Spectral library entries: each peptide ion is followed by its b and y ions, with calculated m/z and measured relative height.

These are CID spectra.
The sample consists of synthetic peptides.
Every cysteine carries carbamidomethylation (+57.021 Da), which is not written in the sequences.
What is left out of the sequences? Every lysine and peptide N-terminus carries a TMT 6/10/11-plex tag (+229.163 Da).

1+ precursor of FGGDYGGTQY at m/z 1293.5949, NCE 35
377.239	3	b1+
434.260	4	b2+
491.282	5	b3+
606.308	100	b4+
769.372	24	b5+
826.393	21	b6+
883.415	23	b7+
917.364	4	y9+
984.462	29	b8+
1112.521	70	b9+

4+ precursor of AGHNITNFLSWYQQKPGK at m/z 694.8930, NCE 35
248.147	6	b3++
265.679	2	y3++
305.169	22	b4++
339.227	2	y5+++
358.229	3	b2+
361.711	13	b5++
376.276	11	y1+
412.235	8	b6++
433.297	3	y2+
444.308	17	y4++
469.256	17	b7++
495.288	8	b3+
498.294	3	y8+++
508.337	13	y5++
530.350	74	y3+
542.790	59	b8++
564.999	3	y10+++
572.366	21	y6++
599.333	32	b9++
609.331	7	b4+
614.022	9	y11+++
642.849	13	b10++
652.037	5	y12+++
653.898	40	y7++
685.719	20	y13+++
722.415	3	b5+
723.414	4	y14+++
746.937	42	y8++
749.741	100	b15+++
761.428	4	y15+++
782.092	4	b16+++
790.453	91	y9++
801.099	3	b17+++
817.420	15	b12++
823.462	4	b6+
826.122	2	y17+++
846.995	40	y10++
881.449	11	b13++
887.608	1	y4+
920.530	18	y11++
937.505	3	b7+
945.478	15	b14++
977.551	18	y12++
1015.666	1	y5+
1028.075	42	y13++
1084.574	2	b8+
1124.107	2	b15++
1141.639	3	y15++
1197.658	2	b9+

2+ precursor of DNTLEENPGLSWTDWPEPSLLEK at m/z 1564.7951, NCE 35
459.240	1	b2+
505.318	6	y2+
560.288	4	b3+
618.402	6	y3+
673.372	8	b4+
731.486	4	y4+
802.414	18	b5+
818.518	2	y5+
915.571	53	y6+
931.457	25	b6+
1042.549	2	y16++
1044.614	9	y7+
1045.500	66	b7+
1141.667	58	y8+
1142.553	40	b8+
1199.574	10	b9+
1228.613	2	y19++
1285.155	7	y20++
1312.658	19	b10+
1327.746	100	y9+
1335.679	2	y21++
1392.700	2	y22++
1399.690	10	b11+
1442.773	12	y10+
1543.821	8	y11+
1585.770	2	b12+
1686.817	4	b13+
1729.900	9	y12+
1801.844	57	b14+
1816.932	14	y13+
1930.016	3	y14+
1987.037	3	y15+
1987.923	19	b15+

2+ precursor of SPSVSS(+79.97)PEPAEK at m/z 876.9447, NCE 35
317.202	7	b1+
376.276	16	y1+
414.255	3	b2+
501.287	3	b3+
505.318	6	y2+
576.355	2	y3+
600.355	14	b4+
670.321	3	y10++
673.408	51	y4+
687.387	7	b5+
718.847	5	y11++
802.451	2	y5+
854.386	8	b6+
899.504	100	y6+
1066.502	2	y7+
1080.481	16	b8+
1153.534	5	y8+
1248.571	1	b10+
1252.602	3	y9+
1339.634	4	y10+
1377.614	6	b11+
1436.687	8	y11+